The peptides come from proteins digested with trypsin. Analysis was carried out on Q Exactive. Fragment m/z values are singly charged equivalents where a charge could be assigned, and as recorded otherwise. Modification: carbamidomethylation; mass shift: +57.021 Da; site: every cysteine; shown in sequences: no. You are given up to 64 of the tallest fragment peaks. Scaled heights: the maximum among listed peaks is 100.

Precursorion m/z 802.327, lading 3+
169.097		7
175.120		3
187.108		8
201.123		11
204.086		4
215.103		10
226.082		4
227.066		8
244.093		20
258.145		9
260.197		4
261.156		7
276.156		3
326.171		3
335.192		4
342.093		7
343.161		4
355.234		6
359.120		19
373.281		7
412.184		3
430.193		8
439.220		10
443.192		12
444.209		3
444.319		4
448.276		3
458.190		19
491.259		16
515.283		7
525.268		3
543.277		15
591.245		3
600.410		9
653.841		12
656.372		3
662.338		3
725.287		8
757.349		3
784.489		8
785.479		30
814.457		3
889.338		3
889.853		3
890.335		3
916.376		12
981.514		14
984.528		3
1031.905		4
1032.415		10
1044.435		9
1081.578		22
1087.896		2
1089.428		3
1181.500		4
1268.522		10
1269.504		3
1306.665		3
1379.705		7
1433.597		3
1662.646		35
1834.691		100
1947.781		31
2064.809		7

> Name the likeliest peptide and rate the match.
1. VDQDIGDCAYSHQCTSEYEK [firm]

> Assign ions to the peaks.
- 187.11: a2
- 215.10: b2
- 244.09: internal DQ
- 258.15: y2-H2O
- 276.16: y2
- 343.16: b3
- 359.12: internal DQD
- 430.19: a4
- 439.22: y3
- 458.19: b4
- 591.25: y9^2
- 889.34: y14^2
- 916.38: y7
- 1031.91: y17^2
- 1044.44: y8
- 1181.50: y9
- 1268.52: y10
- 1662.65: y13
- 1834.69: y15
- 1947.78: y16